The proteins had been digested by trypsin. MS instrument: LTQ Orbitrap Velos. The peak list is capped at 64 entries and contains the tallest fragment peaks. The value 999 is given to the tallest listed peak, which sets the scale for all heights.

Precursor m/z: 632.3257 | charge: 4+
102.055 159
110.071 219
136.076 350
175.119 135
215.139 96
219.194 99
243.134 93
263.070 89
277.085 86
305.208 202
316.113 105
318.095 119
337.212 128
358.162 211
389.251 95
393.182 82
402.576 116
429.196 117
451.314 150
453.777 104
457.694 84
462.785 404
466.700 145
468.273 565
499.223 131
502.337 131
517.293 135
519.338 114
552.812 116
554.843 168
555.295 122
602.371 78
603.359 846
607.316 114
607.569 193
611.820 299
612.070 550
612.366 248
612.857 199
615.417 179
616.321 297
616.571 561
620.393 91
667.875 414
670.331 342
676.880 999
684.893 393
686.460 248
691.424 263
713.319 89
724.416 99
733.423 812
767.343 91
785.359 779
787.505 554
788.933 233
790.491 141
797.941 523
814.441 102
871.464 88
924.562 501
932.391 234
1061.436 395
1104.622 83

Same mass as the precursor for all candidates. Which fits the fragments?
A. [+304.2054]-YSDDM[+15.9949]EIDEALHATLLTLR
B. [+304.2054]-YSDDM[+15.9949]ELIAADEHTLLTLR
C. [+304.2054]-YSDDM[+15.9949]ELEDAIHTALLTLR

Option: C; peptide: [+304.2054]-YSDDM[+15.9949]ELEDAIHTALLTLR. Tally of matched b and y ions: 17 for A, 13 for B and 19 for C.

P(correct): 0.99
Marked peaks:
175.119 y1
389.251 y3
502.337 y4
615.417 y5
686.460 y6
787.505 y7
924.562 y8
462.785 y8++
554.843 y10++
612.366 y11++
676.880 y12++
733.423 y13++
797.941 y14++
871.464 y15++
468.273 b1
670.331 b3
785.359 b4
932.391 b5
1061.436 b6
453.777 y8-H2O++
603.359 y11-H2O++
667.875 y12-H2O++
724.416 y13-H2O++
788.933 y14-H2O++
767.343 b4-H2O
616.321 p-CH4SO++++
215.139 int LT
243.134 int EL
263.070 int DM[+15.9949]
277.085 int M[+15.9949]E
316.113 int EDA
318.095 int SDD
358.162 int LED
429.196 int LEDA
102.055 imm(E)
110.071 imm(H)
136.076 imm(Y)
616.571 p-CH4SO++++ iso1